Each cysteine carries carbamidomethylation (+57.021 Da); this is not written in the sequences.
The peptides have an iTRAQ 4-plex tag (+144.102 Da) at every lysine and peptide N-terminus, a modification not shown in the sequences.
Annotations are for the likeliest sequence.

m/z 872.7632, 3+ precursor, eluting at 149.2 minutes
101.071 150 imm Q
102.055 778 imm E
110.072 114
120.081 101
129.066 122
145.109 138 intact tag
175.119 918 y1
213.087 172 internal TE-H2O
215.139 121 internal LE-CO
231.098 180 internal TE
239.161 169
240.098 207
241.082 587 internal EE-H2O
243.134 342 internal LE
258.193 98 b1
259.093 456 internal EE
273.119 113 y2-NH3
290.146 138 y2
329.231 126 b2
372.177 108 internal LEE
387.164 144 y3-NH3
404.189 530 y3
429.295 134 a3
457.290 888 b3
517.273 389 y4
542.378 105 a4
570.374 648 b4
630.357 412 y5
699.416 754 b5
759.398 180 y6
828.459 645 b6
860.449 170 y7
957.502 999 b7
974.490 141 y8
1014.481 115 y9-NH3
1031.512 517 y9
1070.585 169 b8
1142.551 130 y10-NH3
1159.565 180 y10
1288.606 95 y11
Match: IAQLEEELEEEQGNTELINDR, 99%
Modifications: only the fixed ones
Molecular formula: C106[13C]3H178N29[15N]O44
Error: -0.2 ppm
Backbone bonds with an ion: 19 of 20
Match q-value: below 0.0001
Source protein: Myosin-9 (Myh9, Q8VDD5)

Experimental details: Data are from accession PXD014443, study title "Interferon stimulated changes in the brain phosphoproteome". Source organism: Mus musculus. Experimental condition: material: primary astrocytes; extract: singly phosphorylated peptides; fraction: 2. Digested with trypsin. The instrument used was Q Exactive.